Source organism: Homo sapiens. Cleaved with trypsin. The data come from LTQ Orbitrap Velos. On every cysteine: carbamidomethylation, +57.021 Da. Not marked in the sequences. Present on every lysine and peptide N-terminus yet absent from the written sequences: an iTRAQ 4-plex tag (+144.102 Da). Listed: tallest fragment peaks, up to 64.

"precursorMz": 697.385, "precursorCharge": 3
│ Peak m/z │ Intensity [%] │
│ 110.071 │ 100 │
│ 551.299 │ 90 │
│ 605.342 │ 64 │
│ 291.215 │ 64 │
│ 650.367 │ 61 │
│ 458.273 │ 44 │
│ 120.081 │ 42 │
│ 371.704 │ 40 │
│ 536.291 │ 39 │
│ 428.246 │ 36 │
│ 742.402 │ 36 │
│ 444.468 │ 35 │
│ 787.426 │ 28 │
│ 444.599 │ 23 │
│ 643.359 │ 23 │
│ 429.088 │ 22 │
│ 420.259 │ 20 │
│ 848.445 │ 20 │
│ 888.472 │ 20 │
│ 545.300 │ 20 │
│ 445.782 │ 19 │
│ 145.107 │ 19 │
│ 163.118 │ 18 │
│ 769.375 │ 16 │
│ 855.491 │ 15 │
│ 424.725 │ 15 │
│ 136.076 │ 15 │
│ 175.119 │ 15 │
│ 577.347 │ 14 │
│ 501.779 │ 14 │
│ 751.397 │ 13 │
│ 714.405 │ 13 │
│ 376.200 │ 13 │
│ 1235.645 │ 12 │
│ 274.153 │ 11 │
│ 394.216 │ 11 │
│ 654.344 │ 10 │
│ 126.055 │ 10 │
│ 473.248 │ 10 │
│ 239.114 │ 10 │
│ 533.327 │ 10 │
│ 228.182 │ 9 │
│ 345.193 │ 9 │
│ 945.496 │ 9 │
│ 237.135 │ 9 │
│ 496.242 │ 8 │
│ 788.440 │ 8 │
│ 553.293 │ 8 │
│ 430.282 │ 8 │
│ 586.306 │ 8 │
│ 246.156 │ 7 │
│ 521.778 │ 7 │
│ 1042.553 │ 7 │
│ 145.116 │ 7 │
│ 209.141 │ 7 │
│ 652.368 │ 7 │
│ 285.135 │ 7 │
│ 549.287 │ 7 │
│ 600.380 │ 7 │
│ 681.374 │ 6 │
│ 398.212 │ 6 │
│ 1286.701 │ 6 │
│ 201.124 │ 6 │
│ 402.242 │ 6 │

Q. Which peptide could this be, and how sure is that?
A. EALFHLFSLTHVMEK [99%]

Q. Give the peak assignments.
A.
H immonium: 110.071
F immonium: 120.081
internal SL: 201.124
internal HV-28: 209.141
internal HV: 237.135
internal TH: 239.114
a1: 246.156
b1: 274.153
internal FH: 285.135
y1: 291.215
b2: 345.193
b5^2: 371.704
y5^2: 394.216
y2: 420.259
b6^2: 428.246
a3: 430.282
b3: 458.273
b7^2: 501.779
b8-18^2: 536.291
b8^2: 545.300
y3: 551.299
a4: 577.347
b4: 605.342
b10-18^2: 643.359
y4: 650.367
b10^2: 652.368
a5: 714.405
b5: 742.402
y5: 787.426
b6: 855.491
y6: 888.472

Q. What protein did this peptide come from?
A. Protein zyg-11 homolog B (ZYG11B, Q9C0D3), residues 343 to 357.

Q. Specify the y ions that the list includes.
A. y1, y2, y3, y4, y5 and y6.